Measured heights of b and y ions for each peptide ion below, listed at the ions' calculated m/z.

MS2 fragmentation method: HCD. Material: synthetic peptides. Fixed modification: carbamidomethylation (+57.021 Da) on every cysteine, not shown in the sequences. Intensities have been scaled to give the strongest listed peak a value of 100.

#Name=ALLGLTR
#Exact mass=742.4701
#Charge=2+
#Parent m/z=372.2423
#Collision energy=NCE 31
#M/Z,Intensity %,annotation
175.1190,10,y1+
185.1284,25,b2+
276.1666,4,y2+
280.1818,2,y5++
298.2125,1,b3+
355.2340,1,b4+
389.2507,7,y3+
446.2722,73,y4+
559.3562,100,y5+
672.4403,3,y6+

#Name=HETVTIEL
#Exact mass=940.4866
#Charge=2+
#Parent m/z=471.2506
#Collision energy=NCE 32
#M/Z,Intensity %,annotation
132.1019,100,y1+
261.1445,8,y2+
267.1088,72,b2+
284.6399,4,b5++
368.1565,29,b3+
467.2249,35,b4+
568.2725,77,b5+
681.3566,31,b6+
810.3992,22,b7+

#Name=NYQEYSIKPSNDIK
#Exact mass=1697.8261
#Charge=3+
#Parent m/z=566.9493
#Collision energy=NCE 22
#M/Z,Intensity %,annotation
147.1128,7,y1+
260.1969,18,y2+
278.1135,16,b2+
401.2269,6,y7++
406.1721,9,b3+
501.2849,4,y9++
562.2745,5,b9++
582.8166,8,y10++
647.3379,34,y11++
673.3515,18,y6+
698.2780,4,b5+
711.3672,100,y12++
720.3255,11,b12++
792.8989,16,y13++